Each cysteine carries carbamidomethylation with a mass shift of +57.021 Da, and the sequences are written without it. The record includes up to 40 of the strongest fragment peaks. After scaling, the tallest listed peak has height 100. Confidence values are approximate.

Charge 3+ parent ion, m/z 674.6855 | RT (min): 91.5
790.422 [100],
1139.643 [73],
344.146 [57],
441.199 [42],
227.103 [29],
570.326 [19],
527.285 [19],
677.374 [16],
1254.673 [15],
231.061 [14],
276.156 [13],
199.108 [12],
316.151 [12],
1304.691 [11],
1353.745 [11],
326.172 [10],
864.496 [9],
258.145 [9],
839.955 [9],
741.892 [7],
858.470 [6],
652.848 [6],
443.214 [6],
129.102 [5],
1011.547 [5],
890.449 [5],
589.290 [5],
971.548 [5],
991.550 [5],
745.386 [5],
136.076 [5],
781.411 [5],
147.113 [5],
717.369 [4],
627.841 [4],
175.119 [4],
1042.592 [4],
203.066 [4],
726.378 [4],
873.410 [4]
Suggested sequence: DDIVPEVDPALLRPTDEK (0.99)
PTMs: none | Chemical formula: C88H144N22O32 | Calculated monoisotopic mass: 2021.0317 Da | Share of listed intensity explained: 86% | Backbone bonds with an ion: 14 of 17 | Protein: Possible GDP-mannose 4,6-dehydratase Gca (GDP-D-mannose dehydratase) (gca, O53634) | Location: 259-276 | Neutral mass: 2021.035 Da | Stretches of unproven order: P14-D16
Identified fragments:
790.422 [100] y14(2+),
1139.643 [73] y10,
344.146 [57] b3,
441.199 [42] internal PEVD,
227.103 [29] internal PE,
570.326 [19] y10(2+),
527.285 [19] unknown,
677.374 [16] y12(2+),
1254.673 [15] y11,
231.061 [14] b2,
276.156 [13] y2,
199.108 [12] internal PT,
316.151 [12] a3,
1304.691 [11] unknown,
1353.745 [11] y12,
326.172 [10] internal VPE,
864.496 [9] unknown,
258.145 [9] y2-18,
839.955 [9] y15(2+),
741.892 [7] y13(2+),
858.470 [6] y7,
652.848 [6] unknown,
443.214 [6] b4,
129.102 [5] y1-18,
1011.547 [5] unknown,
890.449 [5] unknown,
589.290 [5] y5,
971.548 [5] y8,
991.550 [5] unknown,
745.386 [5] y6,
136.076 [5] unknown,
781.411 [5] y14-18(2+),
147.113 [5] y1,
717.369 [4] unknown,
627.841 [4] y11(2+),
175.119 [4] unknown,
1042.592 [4] y9,
203.066 [4] a2,
726.378 [4] unknown,
873.410 [4] unknown

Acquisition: Sample from Mycobacterium tuberculosis H37Rv. The proteins underwent trypsin digestion. Data acquired on Orbitrap Eclipse.